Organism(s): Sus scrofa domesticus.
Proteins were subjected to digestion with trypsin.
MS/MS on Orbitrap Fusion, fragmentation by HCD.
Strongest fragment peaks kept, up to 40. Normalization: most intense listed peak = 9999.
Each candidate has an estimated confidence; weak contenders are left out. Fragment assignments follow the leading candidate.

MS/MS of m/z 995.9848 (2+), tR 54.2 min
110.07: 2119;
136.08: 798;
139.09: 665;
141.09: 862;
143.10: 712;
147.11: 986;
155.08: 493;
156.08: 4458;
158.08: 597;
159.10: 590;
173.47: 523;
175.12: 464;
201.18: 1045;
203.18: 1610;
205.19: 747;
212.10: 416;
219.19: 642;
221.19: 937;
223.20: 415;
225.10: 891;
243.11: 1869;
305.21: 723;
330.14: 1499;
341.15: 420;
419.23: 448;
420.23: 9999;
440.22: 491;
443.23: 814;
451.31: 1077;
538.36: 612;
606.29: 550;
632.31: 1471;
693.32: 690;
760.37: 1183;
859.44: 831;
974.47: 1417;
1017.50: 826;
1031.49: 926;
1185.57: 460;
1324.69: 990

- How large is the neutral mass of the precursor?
  That works out to 1989.955 Da: (m/z − 1.00728) × 2.

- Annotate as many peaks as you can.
  156.08,y(1)
243.11,y(2)
330.14,y(3)
443.23,y(4)
606.29,y(5)
693.32,y(6)
1017.50,y(10)
420.23,b(1)
632.31,b(3)
760.37,b(4)
859.44,b(5)
974.47,b(6)
1031.49,b(7)
1185.57,b(9)
225.10,y(2)-H2O
155.08,internal-GP
212.10,internal-GPG
341.15,internal-PDQ
440.22,internal-PDQV
110.07,Imm-H
136.08,Imm-Y

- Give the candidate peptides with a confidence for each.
  (itraq8)-DPDQVDGPGLSYLSSH (99%)

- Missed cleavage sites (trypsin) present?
  Zero missed sites.

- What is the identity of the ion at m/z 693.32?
  The ion at m/z 693.32 is y(6), corresponding to the last 6 residues (SYLSSH), charge 1+.